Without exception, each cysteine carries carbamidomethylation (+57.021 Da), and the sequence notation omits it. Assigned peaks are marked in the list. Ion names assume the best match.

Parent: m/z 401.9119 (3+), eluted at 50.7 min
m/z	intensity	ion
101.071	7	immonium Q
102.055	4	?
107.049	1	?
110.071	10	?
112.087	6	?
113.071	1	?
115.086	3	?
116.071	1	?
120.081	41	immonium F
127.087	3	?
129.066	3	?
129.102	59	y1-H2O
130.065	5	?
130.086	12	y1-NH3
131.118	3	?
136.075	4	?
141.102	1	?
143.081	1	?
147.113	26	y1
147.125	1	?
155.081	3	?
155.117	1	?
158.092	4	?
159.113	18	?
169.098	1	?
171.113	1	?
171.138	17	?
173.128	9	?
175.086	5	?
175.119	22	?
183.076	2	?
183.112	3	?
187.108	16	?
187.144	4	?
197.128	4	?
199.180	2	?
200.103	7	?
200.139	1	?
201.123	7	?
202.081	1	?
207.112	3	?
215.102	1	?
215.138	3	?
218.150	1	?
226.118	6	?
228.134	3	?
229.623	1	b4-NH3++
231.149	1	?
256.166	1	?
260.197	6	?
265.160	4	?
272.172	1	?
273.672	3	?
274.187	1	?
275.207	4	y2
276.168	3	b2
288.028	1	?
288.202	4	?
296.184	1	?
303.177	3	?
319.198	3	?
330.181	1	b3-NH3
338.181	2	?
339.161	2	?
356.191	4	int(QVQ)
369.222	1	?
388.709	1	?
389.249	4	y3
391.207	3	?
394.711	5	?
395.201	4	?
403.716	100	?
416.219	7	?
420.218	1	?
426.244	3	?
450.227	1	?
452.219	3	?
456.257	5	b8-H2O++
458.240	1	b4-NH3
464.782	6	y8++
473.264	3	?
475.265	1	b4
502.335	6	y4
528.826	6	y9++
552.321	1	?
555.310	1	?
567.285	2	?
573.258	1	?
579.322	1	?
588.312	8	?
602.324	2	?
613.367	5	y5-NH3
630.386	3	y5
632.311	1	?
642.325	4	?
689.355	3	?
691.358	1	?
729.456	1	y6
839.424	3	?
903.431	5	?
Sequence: FKAQVQLNKK (99%)
PTMs: none
Backbone bonds with an ion: 8 of 9
Order taken from the database: A3-Q4

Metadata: Origin (species): Homo sapiens. Recorded for this sample: strain: primary erythroid progenitor (CFU-E) cells; material: whole cell lysate; clinical group: healthy donor; treatment: unstimulated, growth factor deprived; method: label-free LC-MS/MS, Q Exactive. Digestion protease: trypsin. Fragment ions were generated by HCD.